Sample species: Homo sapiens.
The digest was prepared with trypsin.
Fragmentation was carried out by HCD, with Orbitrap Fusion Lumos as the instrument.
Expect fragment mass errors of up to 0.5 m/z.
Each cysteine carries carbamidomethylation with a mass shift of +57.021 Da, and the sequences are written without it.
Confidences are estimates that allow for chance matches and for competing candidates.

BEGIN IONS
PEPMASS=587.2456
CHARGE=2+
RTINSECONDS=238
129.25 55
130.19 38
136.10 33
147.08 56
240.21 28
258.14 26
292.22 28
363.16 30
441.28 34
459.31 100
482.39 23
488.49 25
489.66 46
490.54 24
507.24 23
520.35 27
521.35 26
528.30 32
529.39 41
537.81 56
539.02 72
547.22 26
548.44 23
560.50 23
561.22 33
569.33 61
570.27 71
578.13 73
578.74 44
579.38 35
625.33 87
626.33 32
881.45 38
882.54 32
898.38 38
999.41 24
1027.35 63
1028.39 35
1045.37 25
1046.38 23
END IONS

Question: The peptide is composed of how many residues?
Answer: Peptide length = 9 residues.

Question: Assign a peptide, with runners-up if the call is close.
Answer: CDRDTYSEK
Match confidence: 99%

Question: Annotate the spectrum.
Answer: precursor-18^2+ 578.13 | b8 1027.35 | y1 147.08 | y7 898.38 | b8 isotope 1028.39 | immonium Y 136.10 | y3 363.16 | y2-18 or b2-18 258.14 | b4 547.22 | a8 999.41 | y8^2+ 507.24

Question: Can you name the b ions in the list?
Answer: b4 and b8.

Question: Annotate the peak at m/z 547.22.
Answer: m/z 547.22 is due to b4, that is, the first 4 residues (CDRD), charge 1+.

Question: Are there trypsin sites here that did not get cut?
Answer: Cleavage was missed after R3, for a total of 1.

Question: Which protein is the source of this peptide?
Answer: Calsyntenin-1 (CLSTN1, O94985), residues 314 to 322.